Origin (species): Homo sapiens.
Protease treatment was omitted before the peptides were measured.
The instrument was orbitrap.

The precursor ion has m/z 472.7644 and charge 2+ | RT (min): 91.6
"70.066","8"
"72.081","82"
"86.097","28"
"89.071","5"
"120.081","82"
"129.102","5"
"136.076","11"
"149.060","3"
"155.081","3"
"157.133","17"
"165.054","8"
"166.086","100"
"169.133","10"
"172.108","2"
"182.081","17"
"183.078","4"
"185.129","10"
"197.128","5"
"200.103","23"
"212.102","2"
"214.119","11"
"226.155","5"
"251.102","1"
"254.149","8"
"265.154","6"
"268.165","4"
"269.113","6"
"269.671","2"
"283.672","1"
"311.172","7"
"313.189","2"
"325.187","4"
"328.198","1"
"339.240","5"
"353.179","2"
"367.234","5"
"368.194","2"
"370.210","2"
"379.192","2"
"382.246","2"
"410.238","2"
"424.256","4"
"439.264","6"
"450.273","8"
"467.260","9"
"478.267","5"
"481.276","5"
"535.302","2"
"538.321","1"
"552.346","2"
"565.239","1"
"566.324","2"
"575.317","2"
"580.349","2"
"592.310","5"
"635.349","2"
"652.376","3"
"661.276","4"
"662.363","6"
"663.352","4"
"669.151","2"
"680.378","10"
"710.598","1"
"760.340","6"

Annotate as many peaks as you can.
y1 +F	166.09
y2 +V	265.15
y4 +GG	379.19
y5 +V	478.27
y6 +P	575.32
b2 +AQ	200.10
b3 +L	313.19
b4 +G	370.21
b5 +P	467.26
b6 +V	566.32
b8 +GG	680.38
b2-NH3	183.08
b4-NH3	353.18
b8-H2O	662.36
b8-NH3	663.35
a2	172.11
a5	439.26
a8	652.38
internal GP	155.08
internal PV-CO	169.13
internal PV	197.13
internal VGG	214.12
internal GPV	254.15
internal LGP	268.17
internal GPVG	311.17
internal LGPV	367.23
internal PVGGV	410.24
imm. P	70.07
imm. V	72.08
imm. L/I	86.10
imm. F	120.08

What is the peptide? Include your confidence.
AQLGPVGGVF
Probability correct: 99%

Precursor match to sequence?
Calculated m/z: 472.7636; error: +1.6 ppm.

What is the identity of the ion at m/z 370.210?
m/z 370.210, ion b4, the first 4 residues (AQLG), charge 1+.

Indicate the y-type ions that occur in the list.
y1, y2, y4, y5 and y6.

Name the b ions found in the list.
b2, b3, b4, b5, b6 and b8.